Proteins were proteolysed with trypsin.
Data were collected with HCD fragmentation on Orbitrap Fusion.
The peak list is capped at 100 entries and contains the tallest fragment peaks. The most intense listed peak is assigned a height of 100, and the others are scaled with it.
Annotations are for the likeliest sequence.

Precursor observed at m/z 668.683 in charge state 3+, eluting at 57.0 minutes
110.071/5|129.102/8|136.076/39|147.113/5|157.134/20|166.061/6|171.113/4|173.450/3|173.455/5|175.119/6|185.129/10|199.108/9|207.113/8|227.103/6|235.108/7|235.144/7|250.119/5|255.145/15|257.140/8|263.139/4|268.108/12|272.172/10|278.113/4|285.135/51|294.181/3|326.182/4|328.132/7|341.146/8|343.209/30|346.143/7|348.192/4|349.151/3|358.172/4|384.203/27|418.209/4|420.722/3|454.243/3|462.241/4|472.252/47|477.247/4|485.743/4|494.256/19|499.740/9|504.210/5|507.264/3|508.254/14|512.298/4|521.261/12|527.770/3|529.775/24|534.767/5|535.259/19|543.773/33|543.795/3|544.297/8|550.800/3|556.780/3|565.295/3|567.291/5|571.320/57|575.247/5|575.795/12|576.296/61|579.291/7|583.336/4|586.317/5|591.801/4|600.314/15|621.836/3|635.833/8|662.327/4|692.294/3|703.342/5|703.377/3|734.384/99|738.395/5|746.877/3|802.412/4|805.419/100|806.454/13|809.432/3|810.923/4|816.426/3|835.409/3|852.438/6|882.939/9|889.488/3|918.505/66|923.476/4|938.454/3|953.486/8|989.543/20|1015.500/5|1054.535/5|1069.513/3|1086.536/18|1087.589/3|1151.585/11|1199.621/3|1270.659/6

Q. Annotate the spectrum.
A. 805.419 -> y7+, 734.384 -> y6+, 918.505 -> y8+, 571.320 -> y5+, 285.135 -> b2+, 472.252 -> y4+, 136.076 -> imm Y, 543.773 -> b9++, 343.209 -> y3+, 384.203 -> b3+, 157.134 -> internal AL-CO, 989.543 -> y9+, 535.259 -> b9-NH3++, 1086.536 -> b9+, 600.314 -> b10++, 255.145 -> y2-NH3+, 508.254 -> b8++, 272.172 -> y2+, 185.129 -> internal AL, 499.740 -> b8-NH3++, 199.108 -> internal PE-CO, 635.833 -> b11++, 257.140 -> a2+, 341.146 -> internal PEN, 207.113 -> internal YA-CO, 235.108 -> internal YA, 235.144 -> internal YV-CO, 175.119 -> y1+, 852.438 -> b7+, 1270.659 -> b11+, 227.103 -> internal PE, 250.119 -> internal NY-CO, 110.071 -> imm H, 504.210 -> internal PENY, 738.395 -> b6+, 1015.500 -> b8+, 575.247 -> internal PENYA, 534.767 -> b9-H2O++, 802.412 -> y14-NH3++, 418.209 -> b7-NH3++, 326.182 -> y3-NH3+, 810.923 -> y14++, 278.113 -> internal NY, 348.192 -> internal YAL, 263.139 -> internal YV, 512.298 -> b4+, 591.801 -> b10-NH3++, 1199.621 -> b10+, 1069.513 -> b9-NH3+, 835.409 -> b7-NH3+, 454.243 -> y4-H2O+, 349.151 -> internal NYA, 746.877 -> y13++

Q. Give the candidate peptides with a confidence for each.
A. FHVKPENYALAYVEAPR, probability 99%

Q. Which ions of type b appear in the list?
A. b2, b3, b4, b6, b7, b8, b9, b10 and b11.